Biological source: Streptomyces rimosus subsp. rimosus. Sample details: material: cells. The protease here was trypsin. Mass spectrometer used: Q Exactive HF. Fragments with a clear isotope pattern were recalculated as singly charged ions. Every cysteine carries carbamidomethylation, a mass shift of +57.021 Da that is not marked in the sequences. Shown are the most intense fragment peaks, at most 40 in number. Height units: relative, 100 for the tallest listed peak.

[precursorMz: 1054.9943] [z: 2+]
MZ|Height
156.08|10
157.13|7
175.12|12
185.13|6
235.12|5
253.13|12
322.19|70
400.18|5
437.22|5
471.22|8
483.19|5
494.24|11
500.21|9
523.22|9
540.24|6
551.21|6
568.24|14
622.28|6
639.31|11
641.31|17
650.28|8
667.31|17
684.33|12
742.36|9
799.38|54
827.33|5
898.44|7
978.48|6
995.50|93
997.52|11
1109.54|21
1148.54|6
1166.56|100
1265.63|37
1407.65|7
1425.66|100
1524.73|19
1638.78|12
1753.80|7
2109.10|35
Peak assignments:
  175.12 y1 +R
  322.19 y2 +F
  437.22 y3 +D
  494.24 y4 +G
  641.31 y5 +F
  742.36 y6 +T
  799.38 y7 +G
  898.44 y8 +V
  995.50 y9 +P
  1109.54 y10 +N
  1166.56 y11 +G
  1265.63 y12 +V
  1425.66 y13 +C
  1524.73 y14 +V
  1638.78 y15 +N
  1753.80 y16 +D
  185.13 b2 +AL
  471.22 b5 +GND
  684.33 b7 +NV
  978.48 y9-NH3
  1407.65 y13-H2O
  568.24 b6-NH3
  667.31 b7-NH3
  827.33 b8-NH3
  157.13 a2
  400.18 internal-LGND
Call: ALGNDNVCVGNPVGTFGDFR
Confidence: 99%
Also possible: n/a
Mass error: -0.2 ppm
Explained intensity: 83%
Backbone bonds with an ion: 17 of 19
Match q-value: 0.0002
Protein: Oligopeptide-binding protein OppA (oppA2, A0ABY3YZP0)
Neutral mass: 2107.974 Da
Residues the ladder does not order: A1-L2, G3-N4